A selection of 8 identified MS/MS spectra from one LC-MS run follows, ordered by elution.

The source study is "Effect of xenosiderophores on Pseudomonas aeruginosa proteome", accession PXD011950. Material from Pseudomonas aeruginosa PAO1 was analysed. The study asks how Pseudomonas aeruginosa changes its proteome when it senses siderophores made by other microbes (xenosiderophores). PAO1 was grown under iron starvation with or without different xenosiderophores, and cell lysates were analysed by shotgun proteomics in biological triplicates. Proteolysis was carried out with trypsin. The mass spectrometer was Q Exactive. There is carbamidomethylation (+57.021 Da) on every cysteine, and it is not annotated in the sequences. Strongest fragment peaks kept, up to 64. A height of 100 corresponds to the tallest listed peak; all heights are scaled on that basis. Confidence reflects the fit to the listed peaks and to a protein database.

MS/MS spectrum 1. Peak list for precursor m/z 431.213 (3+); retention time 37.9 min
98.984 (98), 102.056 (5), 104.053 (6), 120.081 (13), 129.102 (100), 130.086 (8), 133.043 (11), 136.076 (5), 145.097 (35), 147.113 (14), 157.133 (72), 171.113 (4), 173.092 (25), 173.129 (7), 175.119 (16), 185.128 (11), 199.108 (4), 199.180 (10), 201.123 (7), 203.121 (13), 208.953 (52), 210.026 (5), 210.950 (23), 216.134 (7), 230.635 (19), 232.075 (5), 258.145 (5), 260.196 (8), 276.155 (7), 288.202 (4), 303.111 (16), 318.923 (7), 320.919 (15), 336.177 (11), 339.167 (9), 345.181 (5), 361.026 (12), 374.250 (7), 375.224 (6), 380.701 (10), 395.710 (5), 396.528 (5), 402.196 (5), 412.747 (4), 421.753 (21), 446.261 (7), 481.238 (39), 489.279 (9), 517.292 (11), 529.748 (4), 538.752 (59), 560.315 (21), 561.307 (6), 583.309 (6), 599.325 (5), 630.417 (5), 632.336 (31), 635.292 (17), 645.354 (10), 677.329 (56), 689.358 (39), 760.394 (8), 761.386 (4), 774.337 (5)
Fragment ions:
175.119  y1
230.635  y3++
481.238  y8++
538.752  y9++
216.134  b2
774.337  y6-NH3
529.748  y9-H2O++
199.108  b2-NH3
102.056  E immonium
Call: SKDGLSEDERR
Match probability: 0.90
Also possible: none close
Mods: none
Share of listed intensity explained: 15%
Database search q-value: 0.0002
Protein's organism: Pseudomonas aeruginosa

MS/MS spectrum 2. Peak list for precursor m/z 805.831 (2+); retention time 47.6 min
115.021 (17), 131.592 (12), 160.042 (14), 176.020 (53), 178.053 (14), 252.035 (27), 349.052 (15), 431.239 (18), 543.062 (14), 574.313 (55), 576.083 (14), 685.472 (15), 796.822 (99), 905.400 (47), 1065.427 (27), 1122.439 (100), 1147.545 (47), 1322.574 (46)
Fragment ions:
431.239  y4
905.400  y8
1065.427  y9
1122.439  y10
1322.574  y12
796.822  precursor-H2O++
Call: QCSIGCSEEEAQGR
Match probability: 0.90
Also possible: none close
Mods: only the fixed ones
Share of listed intensity explained: 53%
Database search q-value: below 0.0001
Protein's organism: Pseudomonas aeruginosa

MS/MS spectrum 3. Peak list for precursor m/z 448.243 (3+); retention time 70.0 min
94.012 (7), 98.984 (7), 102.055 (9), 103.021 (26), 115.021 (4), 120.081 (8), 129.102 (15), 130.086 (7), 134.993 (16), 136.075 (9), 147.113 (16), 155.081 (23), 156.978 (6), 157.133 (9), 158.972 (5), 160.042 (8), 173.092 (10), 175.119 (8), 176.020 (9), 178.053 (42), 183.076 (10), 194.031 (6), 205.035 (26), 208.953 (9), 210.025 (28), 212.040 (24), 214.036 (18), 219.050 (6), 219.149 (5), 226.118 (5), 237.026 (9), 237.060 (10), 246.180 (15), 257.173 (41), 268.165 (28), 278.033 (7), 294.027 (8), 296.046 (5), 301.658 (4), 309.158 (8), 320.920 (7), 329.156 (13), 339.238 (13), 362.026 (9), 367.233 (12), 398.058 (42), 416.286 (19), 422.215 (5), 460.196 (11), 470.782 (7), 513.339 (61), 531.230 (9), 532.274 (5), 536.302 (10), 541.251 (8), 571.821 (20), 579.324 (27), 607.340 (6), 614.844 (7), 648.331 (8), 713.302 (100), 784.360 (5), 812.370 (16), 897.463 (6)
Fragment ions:
147.113  y1
246.180  y2
416.286  y4
513.339  y5
257.173  y5++
470.782  y9++
536.302  y10++
571.821  y11++
607.340  y12++
129.102  y1-H2O
130.086  y1-NH3
183.076  b2-H2O
541.251  b5-H2O
713.302  b7-H2O
812.370  b8-H2O
102.055  a1
173.092  a2
268.165  PGL internal
329.156  RGD internal
367.233  VPGL internal
460.196  MRGD internal
Call: EAAMRGDVPGLVK
Match probability: 0.99
Also possible: none close
Mods: none
Share of listed intensity explained: 46%
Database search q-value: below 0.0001
Protein's organism: Pseudomonas aeruginosa

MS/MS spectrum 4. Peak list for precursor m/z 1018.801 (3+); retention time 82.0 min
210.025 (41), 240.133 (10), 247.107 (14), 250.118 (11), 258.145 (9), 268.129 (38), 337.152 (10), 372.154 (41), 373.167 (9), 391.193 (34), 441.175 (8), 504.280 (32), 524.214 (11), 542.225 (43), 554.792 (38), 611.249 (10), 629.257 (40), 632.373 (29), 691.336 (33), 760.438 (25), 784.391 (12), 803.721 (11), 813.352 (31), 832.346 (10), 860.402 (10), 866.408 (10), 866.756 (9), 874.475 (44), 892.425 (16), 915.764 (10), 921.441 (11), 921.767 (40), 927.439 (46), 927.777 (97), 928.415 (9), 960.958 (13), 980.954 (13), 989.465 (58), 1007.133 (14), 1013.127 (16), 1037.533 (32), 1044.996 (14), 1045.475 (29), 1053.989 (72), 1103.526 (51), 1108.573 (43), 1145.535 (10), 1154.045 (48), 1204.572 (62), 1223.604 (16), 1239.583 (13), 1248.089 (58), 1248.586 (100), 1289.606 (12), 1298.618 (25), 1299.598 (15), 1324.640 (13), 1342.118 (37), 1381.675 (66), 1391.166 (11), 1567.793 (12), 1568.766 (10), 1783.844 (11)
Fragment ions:
391.193  y3
504.280  y4
632.373  y5
760.438  y6
874.475  y7
1037.533  y8
1108.573  y9
554.792  y9++
1223.604  y10
1324.640  y11
1381.675  y12
691.336  y12++
1567.793  y14
784.391  y14++
1783.844  y16
892.425  y16++
960.958  y17++
989.465  y18++
1053.989  y19++
1103.526  y20++
1154.045  y21++
1204.572  y22++
1248.089  y23++
1298.618  y24++
1342.118  y25++
927.439  y26+++
372.154  b3
980.954  y18-NH3++
1044.996  y19-H2O++
1045.475  y19-NH3++
1145.535  y21-NH3++
1239.583  y23-NH3++
1289.606  y24-H2O++
441.175  b4-H2O
542.225  b5-H2O
629.257  b6-H2O
832.346  b8-NH3
247.107  a2
1013.127  precursor-NH3+++
240.133  VGT-H2O internal
258.145  VGT internal
927.777  y26+++ isotope
1248.586  y23++ isotope
Call: (pyro)-QYPSTSTTVEGHTDSVGTDAYNQKLSER
Match probability: 0.99
Also possible: none close
Mods: cyclisation to pyroglutamate on the N-terminus
Share of listed intensity explained: 81%
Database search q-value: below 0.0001
Protein's organism: Pseudomonas aeruginosa

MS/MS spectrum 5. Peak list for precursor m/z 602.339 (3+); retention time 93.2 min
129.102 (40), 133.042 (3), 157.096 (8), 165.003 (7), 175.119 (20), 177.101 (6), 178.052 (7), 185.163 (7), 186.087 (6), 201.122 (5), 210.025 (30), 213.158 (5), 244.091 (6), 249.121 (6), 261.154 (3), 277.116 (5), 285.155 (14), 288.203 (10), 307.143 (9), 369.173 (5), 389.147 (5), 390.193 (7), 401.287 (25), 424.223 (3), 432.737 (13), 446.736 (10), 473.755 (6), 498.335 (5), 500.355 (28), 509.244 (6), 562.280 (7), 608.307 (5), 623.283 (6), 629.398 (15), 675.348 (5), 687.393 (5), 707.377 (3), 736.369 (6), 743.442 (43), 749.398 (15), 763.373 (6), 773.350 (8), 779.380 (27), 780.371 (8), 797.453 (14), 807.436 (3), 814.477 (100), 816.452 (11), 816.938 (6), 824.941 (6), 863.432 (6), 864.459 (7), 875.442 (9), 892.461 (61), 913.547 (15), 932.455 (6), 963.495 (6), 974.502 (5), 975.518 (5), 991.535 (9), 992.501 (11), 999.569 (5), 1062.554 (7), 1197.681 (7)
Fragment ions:
175.119  y1
288.203  y2
401.287  y3
500.355  y4
629.398  y5
743.442  y6
814.477  y7
913.547  y8
157.096  b2
285.155  b3
779.380  b8
390.193  b8++
892.461  b9
446.736  b9++
991.535  b10
797.453  y7-NH3
816.452  y15-NH3++
875.442  b9-NH3
974.502  b10-NH3
807.436  b16-NH3++
129.102  a2
185.163  LV-CO internal
186.087  AN internal
213.158  LV internal
244.091  NE internal
Call: GVQVSHGNLVANEVLIR
Match probability: 0.99
Also possible: none close
Mods: none
Share of listed intensity explained: 65%
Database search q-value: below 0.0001
Protein's organism: Pseudomonas aeruginosa

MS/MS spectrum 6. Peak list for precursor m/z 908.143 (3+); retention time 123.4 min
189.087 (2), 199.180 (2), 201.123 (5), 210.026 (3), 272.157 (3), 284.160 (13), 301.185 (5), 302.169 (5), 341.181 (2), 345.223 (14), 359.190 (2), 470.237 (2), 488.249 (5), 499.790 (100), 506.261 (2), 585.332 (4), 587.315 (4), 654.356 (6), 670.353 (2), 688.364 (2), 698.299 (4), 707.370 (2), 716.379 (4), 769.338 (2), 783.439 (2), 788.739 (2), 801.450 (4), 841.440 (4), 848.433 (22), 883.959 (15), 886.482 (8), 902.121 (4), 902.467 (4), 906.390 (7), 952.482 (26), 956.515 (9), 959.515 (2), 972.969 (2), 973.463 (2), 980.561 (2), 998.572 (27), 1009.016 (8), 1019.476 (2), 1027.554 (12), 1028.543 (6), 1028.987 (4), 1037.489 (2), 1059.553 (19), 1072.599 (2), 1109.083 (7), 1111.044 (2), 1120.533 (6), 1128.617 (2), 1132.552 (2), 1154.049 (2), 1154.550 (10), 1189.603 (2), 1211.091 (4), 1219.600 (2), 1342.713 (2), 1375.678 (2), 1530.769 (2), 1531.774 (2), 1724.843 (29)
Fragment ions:
345.223  y3
998.572  y9
499.790  y9++
848.433  y16++
883.959  y17++
952.482  y18++
1009.016  y19++
1059.553  y20++
1109.083  y21++
841.440  y24+++
201.123  b2
272.157  b3
359.190  b4
506.261  b5
956.515  b9
1027.554  b10
1724.843  b17
1189.603  b23++
980.561  y9-H2O
341.181  b4-H2O
488.249  b5-H2O
587.315  b6-H2O
688.364  b7-H2O
801.450  b8-H2O
902.467  precursor-NH3+++
470.237  DPRT internal
654.356  PRTALD internal
Call: SLASFVTLHAPVEAGEDPRTALDAVR
Match probability: 0.90
Also possible: none close
Mods: none
Share of listed intensity explained: 73%
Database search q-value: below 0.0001
Protein's organism: Pseudomonas aeruginosa

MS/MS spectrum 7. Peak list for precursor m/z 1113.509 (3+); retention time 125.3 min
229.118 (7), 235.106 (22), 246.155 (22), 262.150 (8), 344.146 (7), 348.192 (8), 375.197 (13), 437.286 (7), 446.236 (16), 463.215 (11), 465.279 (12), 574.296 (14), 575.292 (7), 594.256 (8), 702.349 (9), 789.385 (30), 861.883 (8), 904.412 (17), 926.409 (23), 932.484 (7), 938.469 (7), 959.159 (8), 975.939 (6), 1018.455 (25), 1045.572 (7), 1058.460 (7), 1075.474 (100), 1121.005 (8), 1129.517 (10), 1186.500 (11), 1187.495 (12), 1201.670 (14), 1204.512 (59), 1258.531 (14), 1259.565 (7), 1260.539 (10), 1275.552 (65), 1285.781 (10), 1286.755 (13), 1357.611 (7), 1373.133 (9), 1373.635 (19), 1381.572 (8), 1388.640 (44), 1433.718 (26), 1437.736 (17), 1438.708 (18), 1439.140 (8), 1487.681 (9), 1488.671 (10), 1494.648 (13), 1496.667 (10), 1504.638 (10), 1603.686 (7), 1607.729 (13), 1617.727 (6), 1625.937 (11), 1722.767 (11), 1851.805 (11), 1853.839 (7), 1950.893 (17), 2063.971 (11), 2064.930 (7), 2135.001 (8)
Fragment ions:
246.155  y2
375.197  y3
446.236  y4
574.296  y5
702.349  y6
789.385  y7
904.412  y8
1018.455  y9
1075.474  y10
1204.512  y11
1275.552  y12
1388.640  y13
1487.681  y14
1373.133  y26++
235.106  b2
348.192  b3
463.215  b4
594.256  b5
1381.572  b13
1494.648  b14
1607.729  b15
1722.767  b16
861.883  b16++
1851.805  b17
926.409  b17++
1950.893  b18
975.939  b18++
2063.971  b19
2135.001  b20
1058.460  y10-NH3
1186.500  y11-H2O
1187.495  y11-NH3
1258.531  y12-NH3
229.118  ID internal
344.146  DEV internal
1373.635  y26++ isotope
Call: AYIDMGDSEGARDILDEVLAEGNDSQQAEAR
Match probability: 0.99
Also possible: none close
Mods: none
Share of listed intensity explained: 71%
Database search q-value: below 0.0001
Protein's organism: Pseudomonas aeruginosa

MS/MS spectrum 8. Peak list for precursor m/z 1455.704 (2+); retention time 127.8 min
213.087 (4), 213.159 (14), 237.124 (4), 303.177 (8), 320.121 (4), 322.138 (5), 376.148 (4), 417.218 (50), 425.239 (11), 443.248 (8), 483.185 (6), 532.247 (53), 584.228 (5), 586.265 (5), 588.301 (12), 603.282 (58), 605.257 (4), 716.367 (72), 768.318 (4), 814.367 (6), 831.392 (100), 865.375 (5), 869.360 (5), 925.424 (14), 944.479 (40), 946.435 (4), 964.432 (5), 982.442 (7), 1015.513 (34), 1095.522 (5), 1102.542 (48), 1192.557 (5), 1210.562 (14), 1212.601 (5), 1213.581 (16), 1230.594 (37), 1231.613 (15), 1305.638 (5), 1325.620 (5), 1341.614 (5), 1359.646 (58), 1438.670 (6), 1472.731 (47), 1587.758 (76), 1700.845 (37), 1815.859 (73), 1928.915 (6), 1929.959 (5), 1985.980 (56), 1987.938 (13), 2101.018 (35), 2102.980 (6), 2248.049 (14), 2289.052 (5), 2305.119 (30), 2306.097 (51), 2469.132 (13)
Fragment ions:
303.177  y2
417.218  y3
532.247  y4
603.282  y5
716.367  y6
831.392  y7
944.479  y8
1015.513  y9
1102.542  y10
1230.594  y11
1359.646  y12
1472.731  y13
1587.758  y14
1700.845  y15
1815.859  y16
1985.980  y18
2101.018  y19
2248.049  y20
2305.119  y21
213.159  b2
443.248  b4
925.424  b8
982.442  b9
1095.522  b10
1210.562  b11
1438.670  b13
586.265  y5-NH3
814.367  y7-NH3
1212.601  y11-H2O
1213.581  y11-NH3
1341.614  y12-H2O
425.239  b4-H2O
588.301  b5-H2O
964.432  b9-H2O
1192.557  b11-H2O
1305.638  b12-H2O
320.121  GFD internal
322.138  TYG internal
483.185  YGFD internal
Call: LVETYGFDGLDIDLEQSAIDLADNQR
Match probability: 0.99
Also possible: none close
Mods: none
Share of listed intensity explained: 87%
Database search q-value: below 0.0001
Protein's organism: Pseudomonas aeruginosa